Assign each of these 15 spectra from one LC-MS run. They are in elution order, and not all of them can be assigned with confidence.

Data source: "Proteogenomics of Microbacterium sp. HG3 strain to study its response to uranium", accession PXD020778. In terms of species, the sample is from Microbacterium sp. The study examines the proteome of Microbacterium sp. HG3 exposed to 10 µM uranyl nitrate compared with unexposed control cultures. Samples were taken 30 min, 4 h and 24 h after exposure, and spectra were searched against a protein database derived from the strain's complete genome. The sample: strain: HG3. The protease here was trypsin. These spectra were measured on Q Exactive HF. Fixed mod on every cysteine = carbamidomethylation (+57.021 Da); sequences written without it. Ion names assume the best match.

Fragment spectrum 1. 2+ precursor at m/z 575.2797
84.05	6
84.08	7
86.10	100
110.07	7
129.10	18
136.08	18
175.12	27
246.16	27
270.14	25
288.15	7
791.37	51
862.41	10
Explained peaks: {"y1 +R": 175.12, "y2 +A": 246.16, "y7": 791.37, "y8 +A": 862.41, "b3 +SSI": 288.15, "b3-H2O": 270.14, "imm(E-H2O)": 84.05, "imm(L/I)": 86.10}
Best hit: SSIAPEGFDAR
Estimated confidence: fairly high
Lower-ranked matches: none close
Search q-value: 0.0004

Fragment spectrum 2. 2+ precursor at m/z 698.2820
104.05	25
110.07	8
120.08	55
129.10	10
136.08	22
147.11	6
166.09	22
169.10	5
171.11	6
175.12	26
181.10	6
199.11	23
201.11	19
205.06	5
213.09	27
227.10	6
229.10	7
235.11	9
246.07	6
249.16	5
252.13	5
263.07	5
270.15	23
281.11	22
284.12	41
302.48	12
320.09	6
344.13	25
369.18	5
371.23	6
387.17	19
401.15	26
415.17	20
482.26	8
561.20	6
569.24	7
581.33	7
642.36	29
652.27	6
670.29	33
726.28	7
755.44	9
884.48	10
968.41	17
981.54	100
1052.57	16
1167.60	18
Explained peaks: {"y1 +F": 166.09, "y2 +D": 281.11, "y7": 726.28, "b2 +TP": 199.11, "b3 +A": 270.15, "b7": 670.29, "b11": 968.41, "b2-H2O": 181.10, "b3-H2O": 252.13, "b7-H2O": 652.27, "a2": 171.11, "internal GM[Oxidation]D": 320.09, "internal PMGD": 401.15, "internal PSGGM[Oxidation]D": 561.20, "internal PAPMGD": 569.24, "imm(M)": 104.05, "imm(F)": 120.08}
Best hit: TPAPMGDPSGGM[Oxidation]DF
Estimated confidence: fairly high
Lower-ranked matches: none close
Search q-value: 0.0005

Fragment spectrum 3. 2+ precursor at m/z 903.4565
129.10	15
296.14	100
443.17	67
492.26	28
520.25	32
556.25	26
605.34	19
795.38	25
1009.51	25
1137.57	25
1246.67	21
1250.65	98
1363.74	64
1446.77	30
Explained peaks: {"y4": 520.25, "y6 +FQ": 795.38, "y8 +TL": 1009.51, "y9 +Q": 1137.57, "y10 +L": 1250.65, "y11 +I": 1363.74, "b3 +TGH": 296.14, "b4 +M[Oxidation]": 443.17, "b5 +I": 556.25, "y1-H2O": 129.10, "y12-CH4SO": 1446.77, "b6-CH4SO": 605.34}
Best hit: TGHM[Oxidation]ILQTLFQNCVK
Estimated confidence: high
Lower-ranked matches: none close
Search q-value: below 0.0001

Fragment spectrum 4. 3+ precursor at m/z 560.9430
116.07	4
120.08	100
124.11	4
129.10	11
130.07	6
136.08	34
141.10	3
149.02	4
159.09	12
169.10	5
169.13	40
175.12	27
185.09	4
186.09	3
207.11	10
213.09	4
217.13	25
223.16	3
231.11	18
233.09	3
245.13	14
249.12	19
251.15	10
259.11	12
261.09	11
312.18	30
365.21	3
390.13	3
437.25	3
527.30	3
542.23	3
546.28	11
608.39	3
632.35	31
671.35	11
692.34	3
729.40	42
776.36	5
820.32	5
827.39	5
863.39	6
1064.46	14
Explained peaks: {"y1 +R": 175.12, "y4 +NWA": 546.28, "y6 +TE": 776.36, "y7 +S": 863.39, "b2 +HL": 251.15, "b4 +SV": 437.25, "b6 +YA": 671.35, "a2": 223.16, "imm(F)": 120.08, "imm(Y)": 136.08, "imm(W)": 159.09}
Best hit: HLSVYAFSTENWAR
Estimated confidence: high
Lower-ranked matches: none close
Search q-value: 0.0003

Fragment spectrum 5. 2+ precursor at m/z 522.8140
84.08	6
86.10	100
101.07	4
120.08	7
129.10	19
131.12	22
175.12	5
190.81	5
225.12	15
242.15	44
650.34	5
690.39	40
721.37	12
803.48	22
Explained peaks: {"y1 +R": 175.12, "y6": 690.39, "y7 +L": 803.48, "b2 +LQ": 242.15, "b2-NH3": 225.12, "imm(L/I)": 86.10, "imm(Q)": 101.07}
Best hit: LQLPAALYR
Estimated confidence: fairly high
Lower-ranked matches: none close
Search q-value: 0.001

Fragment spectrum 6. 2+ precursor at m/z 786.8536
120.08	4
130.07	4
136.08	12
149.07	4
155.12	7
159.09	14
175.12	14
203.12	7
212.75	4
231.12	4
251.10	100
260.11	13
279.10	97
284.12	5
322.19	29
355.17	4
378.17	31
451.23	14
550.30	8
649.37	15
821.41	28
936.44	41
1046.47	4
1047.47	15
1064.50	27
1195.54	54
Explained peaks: {"y1 +R": 175.12, "y2 +F": 322.19, "y3 +E": 451.23, "y4 +V": 550.30, "y5 +V": 649.37, "y7 +GD": 821.41, "y8 +D": 936.44, "y9 +Q": 1064.50, "y10 +M": 1195.54, "b2 +DY": 279.10, "b3 +V": 378.17, "y9-NH3": 1047.47, "a2": 251.10, "internal VM-CO": 203.12, "internal VM": 231.12, "internal MQ": 260.11, "imm(F)": 120.08, "imm(Y)": 136.08}
Best hit: DYVMQDGDVVEFR
Estimated confidence: high
Lower-ranked matches: none close
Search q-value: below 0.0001

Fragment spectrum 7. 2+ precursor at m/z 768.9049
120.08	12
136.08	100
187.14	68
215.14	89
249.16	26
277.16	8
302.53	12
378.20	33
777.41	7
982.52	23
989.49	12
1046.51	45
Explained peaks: {"y7": 777.41, "y9 +PD": 989.49, "y10 +G": 1046.51, "b2 +TL": 215.14, "b3 +Y": 378.20, "y10-CH4SO": 982.52, "a2": 187.14, "internal LY-CO": 249.16, "internal LY": 277.16, "imm(Y)": 136.08}
Best hit: TLYLGPDELM[Oxidation]VAAK
Estimated confidence: fairly high
Lower-ranked matches: none close
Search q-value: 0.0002

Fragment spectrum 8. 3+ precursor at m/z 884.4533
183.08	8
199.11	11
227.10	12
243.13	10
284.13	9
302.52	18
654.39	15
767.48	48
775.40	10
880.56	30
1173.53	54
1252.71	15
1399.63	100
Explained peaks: {"y6": 775.40, "y10": 1173.53, "y12 +PE": 1399.63, "b6": 654.39, "b7 +L": 767.48, "b8 +I": 880.56, "b12": 1252.71, "internal PE-CO": 199.11, "internal PE": 227.10, "internal IE": 243.13}
Best hit: LREAIALIEATAPEPGEDQELTER
Estimated confidence: fairly high
Lower-ranked matches: none close
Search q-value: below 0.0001

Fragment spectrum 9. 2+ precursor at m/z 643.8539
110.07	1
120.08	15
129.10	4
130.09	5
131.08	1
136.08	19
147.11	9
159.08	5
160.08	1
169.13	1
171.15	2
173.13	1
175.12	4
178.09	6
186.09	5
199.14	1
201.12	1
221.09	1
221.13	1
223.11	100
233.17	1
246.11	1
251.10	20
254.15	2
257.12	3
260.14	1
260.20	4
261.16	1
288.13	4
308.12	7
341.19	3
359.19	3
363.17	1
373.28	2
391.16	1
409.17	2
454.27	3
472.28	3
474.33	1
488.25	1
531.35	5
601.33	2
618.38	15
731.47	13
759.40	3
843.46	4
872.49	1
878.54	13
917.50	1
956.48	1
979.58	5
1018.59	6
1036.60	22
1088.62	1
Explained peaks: {"y1 +K": 147.11, "y2 +I": 260.20, "y3 +L": 373.28, "y4 +T": 474.33, "y5 +G": 531.35, "y6 +S": 618.38, "y7 +L": 731.47, "y8 +F": 878.54, "y9 +T": 979.58, "y10 +G": 1036.60, "b2 +SY": 251.10, "b3 +G": 308.12, "b4 +T": 409.17, "y1-H2O": 129.10, "y1-NH3": 130.09, "y10-H2O": 1018.59, "b4-H2O": 391.16, "a2": 223.11, "internal GT-CO": 131.08, "internal GT": 159.08, "internal LS-CO": 173.13, "internal LS": 201.12, "internal YG": 221.09, "internal FL-CO": 233.17, "internal SGT": 246.11, "internal FL": 261.16, "internal LSGT": 359.19, "imm(F)": 120.08, "imm(Y)": 136.08}
Best hit: SYGTFLSGTLIK
Estimated confidence: high
Lower-ranked matches: none close
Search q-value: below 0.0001; Source protein: Sugar ABC transporter ATP-binding protein (gguA, A0ACD4BAS7); Protein positions: 314-325

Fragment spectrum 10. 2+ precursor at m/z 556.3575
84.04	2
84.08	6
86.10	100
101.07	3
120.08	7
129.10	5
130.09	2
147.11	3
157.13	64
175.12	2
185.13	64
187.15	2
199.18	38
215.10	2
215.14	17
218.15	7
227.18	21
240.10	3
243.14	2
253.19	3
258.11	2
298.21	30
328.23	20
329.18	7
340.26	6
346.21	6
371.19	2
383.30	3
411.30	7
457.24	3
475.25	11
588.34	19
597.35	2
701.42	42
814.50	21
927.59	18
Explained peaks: {"y1 +K": 147.11, "y2 +A": 218.15, "y3 +Q": 346.21, "y4 +E": 475.25, "y5 +L": 588.34, "y6 +L": 701.42, "y7 +I": 814.50, "y8 +L": 927.59, "b2 +AI": 185.13, "b3 +L": 298.21, "b4 +I": 411.30, "y1-H2O": 129.10, "y1-NH3": 130.09, "y3-NH3": 329.18, "y4-H2O": 457.24, "a2": 157.13, "a4": 383.30, "internal IL-CO": 199.18, "internal LE-CO": 215.14, "internal IL": 227.18, "internal EQ-H2O": 240.10, "internal LE": 243.14, "internal EQ": 258.11, "internal ILI": 340.26, "internal LEQ": 371.19, "imm(E-H2O)": 84.04, "imm(K-NH3)": 84.08, "imm(L/I)": 86.10, "imm(Q)": 101.07}
Best hit: AILILLEQAK
Estimated confidence: high
Lower-ranked matches: none close
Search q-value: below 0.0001

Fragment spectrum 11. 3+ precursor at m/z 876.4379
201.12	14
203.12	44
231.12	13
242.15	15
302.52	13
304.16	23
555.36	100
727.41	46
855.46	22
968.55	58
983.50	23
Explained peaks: {"y5": 555.36, "y7 +GD": 727.41, "y8 +Q": 855.46, "y9 +L": 968.55, "b2 +MV": 231.12, "a2": 203.12, "internal LQ": 242.15}
Best hit: MVEPTSGEVEIDGESVLQGDPVALR
Estimated confidence: low
Lower-ranked matches: none close

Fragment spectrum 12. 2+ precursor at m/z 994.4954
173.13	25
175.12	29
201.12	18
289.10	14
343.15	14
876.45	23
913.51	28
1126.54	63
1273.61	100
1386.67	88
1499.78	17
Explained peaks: {"y1 +R": 175.12, "y8": 876.45, "y10 +SY": 1126.54, "y11 +F": 1273.61, "y12 +L": 1386.67, "y13 +I": 1499.78, "b2 +TV": 201.12, "a2": 173.13, "internal QC": 289.10}
Best hit: TVQCILFSYDDVTGTLR
Estimated confidence: fairly high
Lower-ranked matches: none close
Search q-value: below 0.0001

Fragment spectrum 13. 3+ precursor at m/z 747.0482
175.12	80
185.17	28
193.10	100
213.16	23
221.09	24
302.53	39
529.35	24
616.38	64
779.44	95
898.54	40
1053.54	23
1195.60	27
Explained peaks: {"y1 +R": 175.12, "y4 +QLL": 529.35, "y5 +S": 616.38, "y6 +Y": 779.44, "y10": 1195.60, "b2 +GY": 221.09, "a2": 193.10}
Best hit: GYTPIGEQVVDSDVYSQLLR
Estimated confidence: fairly high
Lower-ranked matches: none close
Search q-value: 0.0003; Source protein: Amino-acid N-acetyltransferase (NMQ05_15685, A0ACD4B4W9); Protein positions: 118-137

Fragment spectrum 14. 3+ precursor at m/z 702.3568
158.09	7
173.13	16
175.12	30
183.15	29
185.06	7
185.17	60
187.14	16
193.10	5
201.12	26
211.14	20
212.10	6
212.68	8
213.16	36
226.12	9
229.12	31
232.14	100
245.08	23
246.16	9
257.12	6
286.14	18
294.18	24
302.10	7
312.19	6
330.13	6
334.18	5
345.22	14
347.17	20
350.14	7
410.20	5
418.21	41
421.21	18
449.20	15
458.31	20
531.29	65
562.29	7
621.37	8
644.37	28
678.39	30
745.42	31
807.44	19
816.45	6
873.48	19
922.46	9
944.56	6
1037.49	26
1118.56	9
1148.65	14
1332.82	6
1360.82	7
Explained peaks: {"y1 +R": 175.12, "y2 +G": 232.14, "y3 +D": 347.17, "y4 +A": 418.21, "y5 +L": 531.29, "y6 +L": 644.37, "y7 +T": 745.42, "y8 +A": 816.45, "y9 +G": 873.48, "b2 +VE": 229.12, "b3 +G": 286.14, "b4 +Y": 449.20, "b5 +I": 562.29, "y1-NH3": 158.09, "y3-NH3": 330.13, "a2": 201.12, "a4": 421.21, "internal DE": 245.08, "internal QQ": 257.12, "internal DEG": 302.10, "internal GYI": 334.18, "internal EGY": 350.14}
Best hit: VEGYIQQGIDEGATLLADGR
Estimated confidence: high
Lower-ranked matches: none close
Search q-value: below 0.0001

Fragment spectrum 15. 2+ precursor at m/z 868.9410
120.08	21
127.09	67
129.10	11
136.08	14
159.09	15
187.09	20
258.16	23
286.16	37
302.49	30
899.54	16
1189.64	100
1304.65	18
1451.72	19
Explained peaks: {"y10": 1189.64, "y11 +D": 1304.65, "y12 +F": 1451.72, "b2 +VW": 286.16, "a2": 258.16, "imm(F)": 120.08, "imm(Y)": 136.08, "imm(W)": 159.09}
Best hit: VWFDPALSVTYWPR
Estimated confidence: low
Lower-ranked matches: none close